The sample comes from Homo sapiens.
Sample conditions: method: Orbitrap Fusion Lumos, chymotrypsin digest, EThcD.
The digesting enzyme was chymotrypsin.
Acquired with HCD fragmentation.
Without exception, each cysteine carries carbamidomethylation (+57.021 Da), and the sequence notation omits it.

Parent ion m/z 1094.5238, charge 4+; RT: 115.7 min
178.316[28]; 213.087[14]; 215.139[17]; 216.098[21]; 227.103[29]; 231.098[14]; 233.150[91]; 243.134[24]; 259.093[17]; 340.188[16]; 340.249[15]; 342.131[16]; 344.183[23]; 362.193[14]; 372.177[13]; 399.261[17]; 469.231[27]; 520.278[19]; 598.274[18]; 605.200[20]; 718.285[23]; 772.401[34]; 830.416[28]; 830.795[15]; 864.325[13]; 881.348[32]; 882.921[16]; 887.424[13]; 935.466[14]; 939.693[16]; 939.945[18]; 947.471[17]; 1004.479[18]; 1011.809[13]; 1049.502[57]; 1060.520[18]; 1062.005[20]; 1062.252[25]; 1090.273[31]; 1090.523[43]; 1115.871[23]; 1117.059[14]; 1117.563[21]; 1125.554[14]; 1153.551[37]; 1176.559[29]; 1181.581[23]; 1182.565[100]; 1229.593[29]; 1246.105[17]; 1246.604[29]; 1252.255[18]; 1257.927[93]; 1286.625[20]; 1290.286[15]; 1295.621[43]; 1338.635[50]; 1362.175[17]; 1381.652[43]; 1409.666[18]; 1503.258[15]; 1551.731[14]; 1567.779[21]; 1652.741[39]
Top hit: SQNCDIYPGKDFVQPPTKICVGCPRDIPTNSPELEETL, 0.90
Chemical formula: C188H296N50O64S3
Theoretical neutral mass: 4374.0607 Da
Error: +1.2 ppm
Share of listed intensity explained: 63%
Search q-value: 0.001
Source protein: Kininogen-1 (KNG1, P01042)
Position in protein: 245-282
Protein's organism: Homo sapiens
Precursor neutral mass: 4374.066 Da
Assignments: internal ET-H2O (213.087), y2-H2O (215.139), b2 (216.098), internal PE (227.103), internal ET (231.098), y2 (233.150), internal EL (243.134), internal EE (259.093), internal PEL (340.188), y3-H2O (344.183), y3 (362.193), internal ELE (372.177), internal PELE (469.231), internal PELEE (598.274), b5 (605.200), b6 (718.285), y7 (830.416), b7-NH3 (864.325), b7 (881.348), b26^3+ (1011.809), b27^3+ (1049.502), parent-NH3^4+ (1090.273), parent-NH3^4+ 13C (1090.523), b30^3+ (1153.551), b31^3+ (1182.565), y11 (1229.593), b33^3+ (1257.927), b34^3+ (1295.621), b35^3+ (1338.635), y24^2+ (1362.175), b24^2+ (1381.652), b14 (1652.741)